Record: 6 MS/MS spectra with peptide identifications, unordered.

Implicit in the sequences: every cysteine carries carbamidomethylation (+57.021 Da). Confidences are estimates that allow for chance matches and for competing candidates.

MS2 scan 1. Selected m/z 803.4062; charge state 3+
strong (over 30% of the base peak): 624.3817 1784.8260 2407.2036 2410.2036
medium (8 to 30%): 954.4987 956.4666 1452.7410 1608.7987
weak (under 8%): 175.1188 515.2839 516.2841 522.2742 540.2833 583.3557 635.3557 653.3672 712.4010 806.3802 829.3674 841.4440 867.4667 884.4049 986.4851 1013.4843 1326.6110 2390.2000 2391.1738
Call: RVEVVEEDGPSEKSQDPPALAR [fairly confident, 90%]
Calculated monoisotopic mass: 2407.1979 Da; Mass error: -0.5 ppm; Explained intensity: 49%; From protein: Zinc finger protein 185 (ZNF185, O15231); Precursor neutral mass: 2407.197 Da
Annotation: y1 175.1188, y6 624.3817, y8 867.4667, y9 954.4987, y14 1452.7410, b5 583.3557, b6 712.4010, b7 841.4440, b8 956.4666, b9 1013.4843, b12 1326.6110, b16 1784.8260, b16-NH3^2+ 884.4049

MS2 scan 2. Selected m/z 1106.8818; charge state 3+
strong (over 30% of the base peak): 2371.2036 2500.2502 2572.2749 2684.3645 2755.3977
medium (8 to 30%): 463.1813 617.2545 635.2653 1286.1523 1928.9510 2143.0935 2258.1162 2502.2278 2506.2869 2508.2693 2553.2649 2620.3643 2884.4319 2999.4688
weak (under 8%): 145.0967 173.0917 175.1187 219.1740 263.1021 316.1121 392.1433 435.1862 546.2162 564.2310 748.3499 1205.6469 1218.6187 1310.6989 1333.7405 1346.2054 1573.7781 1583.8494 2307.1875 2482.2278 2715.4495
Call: TAFDEAIAELDTLSEESYKDSTLIM(+15.99)QLLR [confident, 99%]
Calculated monoisotopic mass: 3317.6225 Da; Mass error: +0.3 ppm; Explained intensity: 70%; From protein: 14-3-3 protein zeta/delta (YWHAZ, P63104); Precursor neutral mass: 3317.624 Da
Annotation: y1 175.1187, y10 1205.6469, y11 1333.7405, y13 1583.8494, y16 1928.9510, y18 2143.0935, y19 2258.1162, y20 2371.2036, y21 2500.2502, y22^2+ 1286.1523, y23 2684.3645, y24 2755.3977, y25 2884.4319, y26 2999.4688, y27^2+ 1573.7781, b2 173.0917, b4 435.1862, b5 564.2310, b6 635.2653, b7 748.3499, y21-H2O 2482.2278, y22-H2O 2553.2649, y23-CH4SO 2620.3643, b5-H2O 546.2162, b6-H2O 617.2545, a2 145.0967, int. FD 263.1021, int. DEA 316.1121, int. FDE 392.1433, int. AFDE 463.1813

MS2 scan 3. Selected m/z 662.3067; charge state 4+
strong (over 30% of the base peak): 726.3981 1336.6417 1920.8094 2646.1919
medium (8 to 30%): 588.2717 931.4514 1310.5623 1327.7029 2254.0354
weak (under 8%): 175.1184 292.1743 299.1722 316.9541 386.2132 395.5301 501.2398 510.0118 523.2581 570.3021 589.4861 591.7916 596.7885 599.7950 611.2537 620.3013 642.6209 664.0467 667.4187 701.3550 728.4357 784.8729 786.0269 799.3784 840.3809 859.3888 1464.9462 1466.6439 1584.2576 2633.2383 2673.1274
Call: AGYTGLRCEACAPGHFGDPSRPGGR [fairly confident, 90%]
Calculated monoisotopic mass: 2645.1976 Da; Mass error: +0.0 ppm; Explained intensity: 68%; From protein: Laminin subunit beta-2 (LAMB2, P55268); Precursor neutral mass: 2645.198 Da
Annotation: y1 175.1184, y4 386.2132, y7 726.3981, y10^2+ 523.2581, y11^2+ 591.7916, y12^2+ 620.3013, y13 1336.6417, y21 2254.0354, b12 1310.5623, b18 1920.8094, b11-H2O^2+ 611.2537, precursor 2646.1919

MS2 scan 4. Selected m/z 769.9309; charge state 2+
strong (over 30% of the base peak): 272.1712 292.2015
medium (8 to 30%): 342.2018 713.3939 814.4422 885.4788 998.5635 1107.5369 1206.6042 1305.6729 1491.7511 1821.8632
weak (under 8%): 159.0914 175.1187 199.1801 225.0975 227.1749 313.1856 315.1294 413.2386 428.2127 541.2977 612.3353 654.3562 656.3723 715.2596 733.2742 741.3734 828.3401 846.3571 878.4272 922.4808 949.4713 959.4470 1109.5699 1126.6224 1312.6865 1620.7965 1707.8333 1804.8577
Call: LLDAQLATGGIVDPR [confident, 99%]
Calculated monoisotopic mass: 1537.8464 Da; Mass error: +0.5 ppm; Explained intensity: 58%; From protein: Plectin (PLEC, Q15149); Precursor neutral mass: 1537.847 Da
Annotation: y1 175.1187, y2 272.1712, y6 656.3723, y7 713.3939, y8 814.4422, y9 885.4788, y10 998.5635, y11 1126.6224, y13 1312.6865, b2 227.1749, b3 342.2018, b4 413.2386, b5 541.2977, a2 199.1801, int. AQL 313.1856, int. DAQ 315.1294, int. LDAQ 428.2127

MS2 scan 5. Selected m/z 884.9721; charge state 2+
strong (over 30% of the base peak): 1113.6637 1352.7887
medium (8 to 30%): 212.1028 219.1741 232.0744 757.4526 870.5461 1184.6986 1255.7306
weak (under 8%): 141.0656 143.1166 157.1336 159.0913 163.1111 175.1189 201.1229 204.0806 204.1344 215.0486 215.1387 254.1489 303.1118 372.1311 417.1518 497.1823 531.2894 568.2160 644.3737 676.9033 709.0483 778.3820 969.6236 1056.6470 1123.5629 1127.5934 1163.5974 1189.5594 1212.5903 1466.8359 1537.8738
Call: ACANPAAGSVILLENLR [confident, 99%]
Calculated monoisotopic mass: 1767.9302 Da; Mass error: -0.3 ppm; Explained intensity: 81%; From protein: Phosphoglycerate kinase 1 (PGK1, P00558); Precursor neutral mass: 1767.930 Da
Annotation: y1 175.1189, y4 531.2894, y5 644.3737, y6 757.4526, y7 870.5461, y8 969.6236, y9 1056.6470, y10 1113.6637, y11 1184.6986, y12 1255.7306, y13 1352.7887, y13^2+ 676.9033, y14 1466.8359, y15 1537.8738, b2 232.0744, b3 303.1118, b4 417.1518, b5-NH3 497.1823, b6-NH3 568.2160, a2 204.0806, int. NP 212.1028

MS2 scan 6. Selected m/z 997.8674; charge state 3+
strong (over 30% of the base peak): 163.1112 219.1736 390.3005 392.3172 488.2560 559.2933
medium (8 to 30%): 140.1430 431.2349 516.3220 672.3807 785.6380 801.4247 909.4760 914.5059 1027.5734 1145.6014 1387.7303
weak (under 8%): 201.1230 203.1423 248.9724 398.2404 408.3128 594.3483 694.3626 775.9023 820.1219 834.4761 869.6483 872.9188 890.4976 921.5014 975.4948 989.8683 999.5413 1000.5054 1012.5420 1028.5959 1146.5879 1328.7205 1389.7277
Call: IGVGAPVYM(+15.99)AAVLEYLTAEILELAGNAAR [fairly confident, 90%]
Calculated monoisotopic mass: 2990.5787 Da; Mass error: +0.6 ppm; Explained intensity: 33%; From protein: Core histone macro-H2A.1 (MACROH2A1, O75367); Precursor neutral mass: 2990.580 Da
Annotation: y4 431.2349, y5 488.2560, y6 559.2933, y7 672.3807, y8 801.4247, y9 914.5059, y10 1027.5734, y13 1328.7205, b5 398.2404, b10 975.4948, b12 1145.6014, b14 1387.7303

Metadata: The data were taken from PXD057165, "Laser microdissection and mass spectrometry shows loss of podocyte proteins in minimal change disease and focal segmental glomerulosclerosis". The sample was prepared from Homo sapiens. Protease: trypsin. Recorded on Q Exactive.